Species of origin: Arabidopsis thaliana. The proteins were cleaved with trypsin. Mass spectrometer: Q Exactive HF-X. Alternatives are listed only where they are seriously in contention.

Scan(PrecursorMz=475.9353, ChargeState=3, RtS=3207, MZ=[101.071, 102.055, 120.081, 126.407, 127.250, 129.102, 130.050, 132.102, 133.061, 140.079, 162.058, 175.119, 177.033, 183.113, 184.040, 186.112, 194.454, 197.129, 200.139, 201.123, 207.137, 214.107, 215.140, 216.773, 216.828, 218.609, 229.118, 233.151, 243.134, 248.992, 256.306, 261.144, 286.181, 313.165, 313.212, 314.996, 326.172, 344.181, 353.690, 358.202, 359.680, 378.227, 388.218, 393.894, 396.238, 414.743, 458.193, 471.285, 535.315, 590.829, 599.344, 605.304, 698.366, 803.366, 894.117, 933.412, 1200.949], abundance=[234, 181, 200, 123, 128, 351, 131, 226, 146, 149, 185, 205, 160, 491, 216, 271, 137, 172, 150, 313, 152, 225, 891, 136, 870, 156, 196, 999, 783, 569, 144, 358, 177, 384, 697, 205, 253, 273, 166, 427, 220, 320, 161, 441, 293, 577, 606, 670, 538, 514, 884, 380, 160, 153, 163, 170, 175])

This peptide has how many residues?
It has 12 residues.

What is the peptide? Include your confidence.
EVQQLLGNNRVR
Confidence: 0.99

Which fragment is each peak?
101.071: Imm-Q, 102.055: a1, 175.119: y1, 201.123: a2, 207.137: y3-17^2+, 229.118: b2, 358.202: y6^2+, 414.743: y7^2+, 471.285: y8^2+, 535.315: y9^2+, 590.829: y10-17^2+, 599.344: y10^2+, 698.366: y6-17

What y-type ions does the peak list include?
y1, y6, y7, y8, y9 and y10.

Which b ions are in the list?
b2.

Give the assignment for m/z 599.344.
You are looking at y10^2+ at m/z 599.344, which corresponds to the last 10 residues (QQLLGNNRVR), charge 2+.

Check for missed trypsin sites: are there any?
Total missed: 1 (after R10).